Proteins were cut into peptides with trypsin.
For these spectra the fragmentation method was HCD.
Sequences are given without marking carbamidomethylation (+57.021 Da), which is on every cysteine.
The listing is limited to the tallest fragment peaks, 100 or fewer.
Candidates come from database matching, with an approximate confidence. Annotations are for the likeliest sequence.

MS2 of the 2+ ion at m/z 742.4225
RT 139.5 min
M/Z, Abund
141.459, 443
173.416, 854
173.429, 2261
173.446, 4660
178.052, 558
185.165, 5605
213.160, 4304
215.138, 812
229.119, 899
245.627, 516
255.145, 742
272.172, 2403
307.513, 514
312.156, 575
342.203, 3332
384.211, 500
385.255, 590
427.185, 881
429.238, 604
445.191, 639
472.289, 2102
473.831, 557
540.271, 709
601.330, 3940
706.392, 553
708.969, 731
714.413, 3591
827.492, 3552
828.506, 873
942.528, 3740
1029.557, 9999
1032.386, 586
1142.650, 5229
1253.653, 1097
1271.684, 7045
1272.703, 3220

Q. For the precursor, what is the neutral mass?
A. 1482.830 Da = 2 × (m/z − 1.00728).

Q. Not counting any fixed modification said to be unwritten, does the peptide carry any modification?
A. No, nothing to report.

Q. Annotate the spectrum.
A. 185.165 = a2; 213.160 = b2; 229.119 = int VE; 255.145 = y2-NH3; 272.172 = y2; 342.203 = b3; 385.255 = y3; 445.191 = int ELSD; 472.289 = y4; 601.330 = y5; 714.413 = y6; 827.492 = y7; 942.528 = y8; 1029.557 = y9; 1142.650 = y10; 1271.684 = y11

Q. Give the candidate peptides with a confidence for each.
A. LVELSDLIESIPR (prob. 0.99)

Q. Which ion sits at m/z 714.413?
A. For m/z 714.413, the assignment is y6: the last 6 residues (IESIPR), charge 1+.

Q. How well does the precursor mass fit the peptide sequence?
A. theoretical_mz=742.4220; error=+0.7 ppm.

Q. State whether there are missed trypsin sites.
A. Missed sites: 0.